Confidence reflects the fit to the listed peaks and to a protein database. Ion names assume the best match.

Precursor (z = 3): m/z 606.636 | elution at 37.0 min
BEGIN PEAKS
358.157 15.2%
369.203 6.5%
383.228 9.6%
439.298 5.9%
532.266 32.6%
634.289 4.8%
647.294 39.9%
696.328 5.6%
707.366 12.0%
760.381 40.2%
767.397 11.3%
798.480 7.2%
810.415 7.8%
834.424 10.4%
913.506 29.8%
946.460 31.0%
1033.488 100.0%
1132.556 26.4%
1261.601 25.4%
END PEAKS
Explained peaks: y3 (369.203), y4 (532.266), y5 (647.294), y6 (760.381), b7-H2O (767.397), y7 (946.460), y8 (1033.488), y9 (1132.556), y10 (1261.601)
Top candidate: TNLVEEVSWLDYGHR
Confidence: 99%
Explained intensity: 74% | Cleavages seen: 8 of 14 | Residues the ladder does not order: T1-E5, G13-R15

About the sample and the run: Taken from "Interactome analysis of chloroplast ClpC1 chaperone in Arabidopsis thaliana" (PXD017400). The analysed material came from Arabidopsis thaliana. Conditions of this sample: material: rosette leaf, StrepTactin affinity eluate. Proteins were cut into peptides with trypsin. Run on Q Exactive.